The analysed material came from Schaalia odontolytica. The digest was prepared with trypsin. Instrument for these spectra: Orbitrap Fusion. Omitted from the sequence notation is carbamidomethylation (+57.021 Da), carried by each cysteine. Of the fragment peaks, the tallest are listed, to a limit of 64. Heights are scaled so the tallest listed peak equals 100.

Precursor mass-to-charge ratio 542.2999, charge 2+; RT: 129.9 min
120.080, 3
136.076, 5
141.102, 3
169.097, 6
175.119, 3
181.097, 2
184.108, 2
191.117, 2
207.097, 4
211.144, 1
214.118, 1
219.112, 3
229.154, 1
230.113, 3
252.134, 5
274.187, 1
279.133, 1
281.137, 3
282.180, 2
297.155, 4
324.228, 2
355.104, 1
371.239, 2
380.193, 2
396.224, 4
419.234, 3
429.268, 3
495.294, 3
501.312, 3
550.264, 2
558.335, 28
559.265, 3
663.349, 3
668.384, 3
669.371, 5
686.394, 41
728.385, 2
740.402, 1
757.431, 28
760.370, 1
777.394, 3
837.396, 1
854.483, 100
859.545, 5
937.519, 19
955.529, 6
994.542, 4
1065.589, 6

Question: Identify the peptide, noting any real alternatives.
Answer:
* AGTPAQGAGVVR	confident, 99%

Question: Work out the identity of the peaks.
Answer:
- y1, 175.12
- y2, 274.19
- y5, 501.31
- y6, 558.34
- y7, 686.39
- y8, 757.43
- y9, 854.48
- y10, 955.53
- b3, 230.11
- y7-NH3, 669.37
- y8-NH3, 740.40
- y9-NH3^2+, 419.23
- y10-H2O, 937.52
- y11-H2O, 994.54
- b5-H2O, 380.19
- internal PA-CO, 141.10
- internal PA, 169.10
- internal PAQ, 297.16

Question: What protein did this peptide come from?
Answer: Proteasome accessory factor PafA2 (APY09_07610, A0A0V8RQE9), residues 42 to 53.

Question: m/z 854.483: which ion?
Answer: m/z 854.483 is y9: the last 9 residues (PAQGAGVVR), charge 1+.

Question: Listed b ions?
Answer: b3.

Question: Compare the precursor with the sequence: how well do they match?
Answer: Since the calculated m/z is 542.2989, the error works out to +1.8 ppm.